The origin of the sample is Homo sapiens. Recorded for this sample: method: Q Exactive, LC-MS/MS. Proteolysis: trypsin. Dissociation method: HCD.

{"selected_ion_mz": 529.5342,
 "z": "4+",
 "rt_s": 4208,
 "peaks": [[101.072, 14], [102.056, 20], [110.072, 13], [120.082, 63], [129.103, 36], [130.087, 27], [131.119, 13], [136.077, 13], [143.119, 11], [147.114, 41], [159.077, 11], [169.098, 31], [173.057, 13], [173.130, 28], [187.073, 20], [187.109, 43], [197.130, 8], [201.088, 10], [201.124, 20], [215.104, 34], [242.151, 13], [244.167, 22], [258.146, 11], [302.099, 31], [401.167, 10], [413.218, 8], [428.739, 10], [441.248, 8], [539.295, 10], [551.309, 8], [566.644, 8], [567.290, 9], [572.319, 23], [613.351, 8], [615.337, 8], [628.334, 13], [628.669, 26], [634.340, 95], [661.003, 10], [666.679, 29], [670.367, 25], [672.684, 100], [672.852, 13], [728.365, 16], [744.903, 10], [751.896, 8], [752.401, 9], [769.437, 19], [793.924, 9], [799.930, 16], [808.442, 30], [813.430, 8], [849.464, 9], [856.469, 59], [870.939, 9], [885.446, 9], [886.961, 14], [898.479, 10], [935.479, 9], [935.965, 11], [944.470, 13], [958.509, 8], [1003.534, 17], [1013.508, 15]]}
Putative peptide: VDGEVLRTNQFSVTRHEK [99%]
Mods: none | Calculated mass: 2114.0869 Da | Matched intensity: 70% | Protein's organism: Homo sapiens | Precursor neutral mass: 2114.108 Da
Marked peaks: 101.072 (Q immonium) | 102.056 (E immonium) | 110.072 (H immonium) | 120.082 (F immonium) | 129.103 (y1-H2O) | 130.087 (y1-NH3) | 147.114 (y1) | 159.077 (int(GE-CO)) | 173.057 (int(DG)) | 173.130 (int(VT-CO)) | 187.073 (int(GE)) | 187.109 (a2) | 201.124 (int(VT)) | 215.104 (b2) | 258.146 (y2-H2O) | 302.099 (int(DGE)) | 401.167 (b4) | 413.218 (y3) | 428.739 (y7 2+) | 539.295 (y13 3+) | 551.309 (y4-H2O) | 572.319 (y14 3+) | 615.337 (y15 3+) | 634.340 (y16 3+) | 670.367 (y5) | 672.684 (y17 3+) | 751.896 (y12 2+) | 752.401 (b7-NH3) | 769.437 (y6) | 799.930 (y13-NH3 2+) | 808.442 (y13 2+) | 849.464 (y14-NH3 2+) | 856.469 (y7) | 1003.534 (y8)